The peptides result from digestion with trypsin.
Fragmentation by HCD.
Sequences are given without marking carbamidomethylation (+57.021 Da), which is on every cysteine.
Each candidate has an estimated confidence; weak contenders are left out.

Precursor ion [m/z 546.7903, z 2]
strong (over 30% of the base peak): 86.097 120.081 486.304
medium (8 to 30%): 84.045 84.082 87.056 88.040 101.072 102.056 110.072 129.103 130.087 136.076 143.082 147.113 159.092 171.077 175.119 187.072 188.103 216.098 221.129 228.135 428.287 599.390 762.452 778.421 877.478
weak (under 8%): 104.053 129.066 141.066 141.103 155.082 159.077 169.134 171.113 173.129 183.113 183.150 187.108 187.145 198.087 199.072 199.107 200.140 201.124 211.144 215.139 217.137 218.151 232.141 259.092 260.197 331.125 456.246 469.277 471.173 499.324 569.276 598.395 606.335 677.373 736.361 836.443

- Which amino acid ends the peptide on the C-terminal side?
  R, arginine.

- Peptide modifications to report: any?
  No reportable modification.

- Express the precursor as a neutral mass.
  By the relation M = (m/z − 1.00728) × 2, M is 1091.566 Da.

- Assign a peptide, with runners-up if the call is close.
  {"NTDYIPTLR": 0.99}

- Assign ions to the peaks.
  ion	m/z
y1	175.119
y4	486.304
y5	599.390
y6	762.452
y7	877.478
b2	216.098
b3	331.125
y4-NH3	469.277
b2-H2O	198.087
b2-NH3	199.072
a1	87.056
a2	188.103
int PT-CO	171.113
int IP-CO	183.150
int TL-CO	187.145
int PT	199.107
int IP	211.144
int TL	215.139
imm L/I	86.097
imm D	88.040
imm Y	136.076
Likely also present: KEPTPEEDLVAPLAK (3+, m/z 546.30): y1 147.113, y2 218.151, y4 428.287, b4 456.246, y5 499.324, y6 598.395